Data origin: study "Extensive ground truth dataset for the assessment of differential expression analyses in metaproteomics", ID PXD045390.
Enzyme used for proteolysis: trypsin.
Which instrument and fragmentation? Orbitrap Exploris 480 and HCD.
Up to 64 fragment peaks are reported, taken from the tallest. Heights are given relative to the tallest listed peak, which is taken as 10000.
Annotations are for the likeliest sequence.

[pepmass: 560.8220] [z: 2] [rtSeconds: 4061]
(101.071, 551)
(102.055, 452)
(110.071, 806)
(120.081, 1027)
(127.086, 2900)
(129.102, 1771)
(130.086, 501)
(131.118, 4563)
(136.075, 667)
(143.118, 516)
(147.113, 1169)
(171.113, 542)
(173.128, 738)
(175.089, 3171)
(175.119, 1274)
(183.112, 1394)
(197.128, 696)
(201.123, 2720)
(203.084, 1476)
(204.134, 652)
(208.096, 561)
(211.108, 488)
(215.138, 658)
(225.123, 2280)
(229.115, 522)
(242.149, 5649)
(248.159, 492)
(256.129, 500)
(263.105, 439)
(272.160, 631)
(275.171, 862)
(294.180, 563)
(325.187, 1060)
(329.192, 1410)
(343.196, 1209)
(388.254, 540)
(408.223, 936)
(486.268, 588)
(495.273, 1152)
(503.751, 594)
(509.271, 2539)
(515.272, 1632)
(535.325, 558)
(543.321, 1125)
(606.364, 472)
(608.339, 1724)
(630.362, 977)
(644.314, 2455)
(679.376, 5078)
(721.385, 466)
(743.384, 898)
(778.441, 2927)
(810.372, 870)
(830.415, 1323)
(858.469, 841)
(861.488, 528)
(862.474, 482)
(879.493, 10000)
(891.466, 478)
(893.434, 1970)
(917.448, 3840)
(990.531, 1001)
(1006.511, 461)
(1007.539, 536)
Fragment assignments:
879.493	y8
242.149	b2
679.376	y6
778.441	y7
201.123	internal TV
509.271	y4
225.123	b2-NH3
129.102	y1-H2O
608.339	y5
183.112	internal TV-H2O
343.196	b3
147.113	y1
495.273	y9-H2O(2+)
325.187	b3-H2O
120.081	immonium F
990.531	y9-NH3
408.223	y3
173.128	internal TV-CO
272.160	internal TVA
294.180	y2
101.071	immonium Q
171.113	internal VA
861.488	y8-H2O
143.118	internal VA-CO
130.086	y1-NH3
862.474	y8-NH3
Assignment: LQTVAVTNFK - 99%
Modifications: none; Monoisotopic mass: 1119.6288 Da; Precursor error: +0.6 ppm; Cleavages seen: 8 of 9; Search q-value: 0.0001; Measured neutral mass: 1119.629 Da; Order not fixed by the main ion series: L1-Q2
Another precursor seems to contribute: AMSSVEWPGR/2 at m/z 560.26, with y1 175.119, b2 203.084, y3 329.192, y4 515.272, y5 644.314, y6 743.384, y7 830.415, y8 917.448